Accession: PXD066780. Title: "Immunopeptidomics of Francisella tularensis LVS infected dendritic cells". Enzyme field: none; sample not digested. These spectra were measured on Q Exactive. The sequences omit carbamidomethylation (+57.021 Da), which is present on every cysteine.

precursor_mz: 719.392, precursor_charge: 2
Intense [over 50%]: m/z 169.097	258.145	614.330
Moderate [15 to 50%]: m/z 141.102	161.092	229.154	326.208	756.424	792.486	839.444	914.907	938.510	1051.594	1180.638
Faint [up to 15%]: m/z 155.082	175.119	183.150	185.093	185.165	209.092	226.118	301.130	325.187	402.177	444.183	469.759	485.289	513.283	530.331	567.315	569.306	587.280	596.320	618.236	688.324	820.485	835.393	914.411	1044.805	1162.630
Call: LVYHTPQVLEPAA [99%]
Modifications: none
Molecular formula: C67H104N16O19
Calculated mass: 1436.7664 Da
Explained intensity: 71%
Cleavages seen: 7 of 12
Species: Mus musculus
Neutral mass: 1436.769 Da
Labelled peaks: 258.15 = y3, 169.10 = int PA, 614.33 = b5, 1180.64 = b10, 141.10 = int PA-CO, 839.44 = b7, 938.51 = b8, 1051.59 = b9, 161.09 = y2, 1162.63 = b10-H2O, 596.32 = b5-H2O, 226.12 = int PQ, 567.32 = int PQVLE, 513.28 = b4, 301.13 = int YH, 402.18 = int YHT, 469.76 = b8^2, 325.19 = int PQV, 185.17 = a2, 485.29 = a4